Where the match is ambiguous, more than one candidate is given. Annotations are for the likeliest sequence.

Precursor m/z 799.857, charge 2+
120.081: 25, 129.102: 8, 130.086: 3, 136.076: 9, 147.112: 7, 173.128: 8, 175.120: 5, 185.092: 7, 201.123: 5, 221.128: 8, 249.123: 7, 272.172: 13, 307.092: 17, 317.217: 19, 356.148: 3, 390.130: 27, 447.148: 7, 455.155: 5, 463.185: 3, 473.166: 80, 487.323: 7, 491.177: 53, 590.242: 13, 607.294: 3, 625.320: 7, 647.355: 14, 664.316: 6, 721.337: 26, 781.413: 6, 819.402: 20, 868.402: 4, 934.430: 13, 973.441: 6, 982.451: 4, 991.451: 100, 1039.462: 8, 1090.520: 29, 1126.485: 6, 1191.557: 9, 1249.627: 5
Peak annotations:
  147.112 y1
  317.217 y3
  487.323 y5
  647.355 y6
  819.402 y8
  934.430 y9
  991.451 y10
  1090.520 y11
  1191.557 y12
  307.092 b2
  129.102 y1-18
  130.086 y1-17
  973.441 y10-18
  390.130 b3-18
  491.177 b4-18
  590.242 b5-18
  173.128 int(TV-28)
  201.123 int(TV)
  136.076 immonium Y
Assignment: [+27.9949]-YDTTVGDGDC[+57.0215]GIGLK (85%) / other (15%)
PTMs: formylation on the N-terminus and carbamidomethylation on C10; Matched intensity: 61%; Bond coverage: 10 of 14; Source protein: Dihydroxyacetone kinase (SMACR_02626, A0A8S9A4M4); Organism: Sordaria macrospora; Observed mass: 1597.699 Da

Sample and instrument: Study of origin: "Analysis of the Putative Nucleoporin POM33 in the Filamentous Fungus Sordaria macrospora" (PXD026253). The biological material was derived from Sordaria macrospora. The sample: material: mycelium; medium: biomalt maize medium (BMM), liquid; time: 3 days growth; extract: anti-TagRFP-T pulldown, in-gel tryptic digest. The digesting enzyme was trypsin. Instrument of acquisition: Q Exactive HF. Fragments with a clear isotope pattern were recalculated as singly charged ions.